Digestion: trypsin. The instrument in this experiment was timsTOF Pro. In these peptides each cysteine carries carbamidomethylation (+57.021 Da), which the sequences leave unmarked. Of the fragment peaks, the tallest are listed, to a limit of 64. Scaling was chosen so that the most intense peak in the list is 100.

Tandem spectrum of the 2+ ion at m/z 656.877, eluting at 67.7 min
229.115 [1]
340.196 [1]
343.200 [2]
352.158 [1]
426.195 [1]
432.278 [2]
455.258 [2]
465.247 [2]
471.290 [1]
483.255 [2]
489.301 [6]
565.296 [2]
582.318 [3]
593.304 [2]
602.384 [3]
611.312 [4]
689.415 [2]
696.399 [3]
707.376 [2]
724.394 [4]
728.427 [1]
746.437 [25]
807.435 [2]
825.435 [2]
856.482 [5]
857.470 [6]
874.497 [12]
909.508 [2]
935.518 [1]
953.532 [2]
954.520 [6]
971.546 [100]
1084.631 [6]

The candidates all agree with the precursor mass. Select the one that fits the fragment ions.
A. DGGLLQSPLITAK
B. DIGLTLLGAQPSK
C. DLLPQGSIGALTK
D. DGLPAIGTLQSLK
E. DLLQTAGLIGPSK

C (DLLPQGSIGALTK).

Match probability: 99%
Annotation:
- y4, 432.278
- y5, 489.301
- y6, 602.384
- y7, 689.415
- y8, 746.437
- y9, 874.497
- y10, 971.546
- y11, 1084.631
- b2, 229.115
- y5-H2O, 471.290
- y8-H2O, 728.427
- y9-H2O, 856.482
- y9-NH3, 857.470
- y10-H2O, 953.532
- y10-NH3, 954.520
- int. PQGSI, 483.255